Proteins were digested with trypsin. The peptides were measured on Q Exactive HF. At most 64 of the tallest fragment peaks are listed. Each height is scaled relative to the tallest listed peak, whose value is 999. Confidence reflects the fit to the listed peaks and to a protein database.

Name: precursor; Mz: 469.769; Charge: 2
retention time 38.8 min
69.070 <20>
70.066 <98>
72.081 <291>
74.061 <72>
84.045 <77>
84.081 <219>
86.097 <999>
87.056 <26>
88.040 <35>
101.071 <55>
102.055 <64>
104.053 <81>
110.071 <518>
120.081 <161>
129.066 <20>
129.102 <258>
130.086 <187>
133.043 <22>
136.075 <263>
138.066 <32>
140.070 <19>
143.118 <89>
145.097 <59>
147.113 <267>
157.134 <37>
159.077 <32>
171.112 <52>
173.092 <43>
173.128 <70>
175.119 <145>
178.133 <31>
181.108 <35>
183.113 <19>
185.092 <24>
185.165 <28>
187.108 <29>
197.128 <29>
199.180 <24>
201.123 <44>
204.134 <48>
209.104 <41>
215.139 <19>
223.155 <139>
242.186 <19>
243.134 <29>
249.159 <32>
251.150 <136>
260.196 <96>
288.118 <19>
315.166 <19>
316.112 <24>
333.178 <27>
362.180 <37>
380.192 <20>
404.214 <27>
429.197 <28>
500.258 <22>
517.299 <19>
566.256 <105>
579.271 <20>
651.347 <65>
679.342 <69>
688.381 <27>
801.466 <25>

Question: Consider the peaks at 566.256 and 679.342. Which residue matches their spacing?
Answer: Between the peaks lies a gap of 113.086, matching leucine or isoleucine (L/I), for which the residue mass is 113.084.

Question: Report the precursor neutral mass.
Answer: M = (m/z − 1.00728) × 2 = 937.523 Da.

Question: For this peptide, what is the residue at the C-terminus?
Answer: K, lysine.

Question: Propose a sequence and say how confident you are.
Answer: HLEEGILK 99%

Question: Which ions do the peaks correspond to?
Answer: y1 = 147.11, y2 = 260.20, y6 = 688.38, y7 = 801.47, b2 = 251.15, b3 = 380.19, b5 = 566.26, b6 = 679.34, y1-H2O = 129.10, y1-NH3 = 130.09, y2-H2O = 242.19, b3-H2O = 362.18, a2 = 223.16, a6 = 651.35, int(GI-CO) = 143.12, int(GI) = 171.11, int(LE-CO) = 215.14, int(LE) = 243.13, int(EEG) = 316.11, int(LEEG) = 429.20, imm(E-H2O) = 84.05, imm(K-NH3) = 84.08, imm(L/I) = 86.10, imm(E) = 102.06, imm(H) = 110.07

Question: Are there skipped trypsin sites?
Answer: Count: 0.

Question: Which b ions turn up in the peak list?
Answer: b2, b3, b5 and b6.

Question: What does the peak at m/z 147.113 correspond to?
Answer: The ion observed at m/z 147.113 is y1. It represents the last residue (K), charge 1+.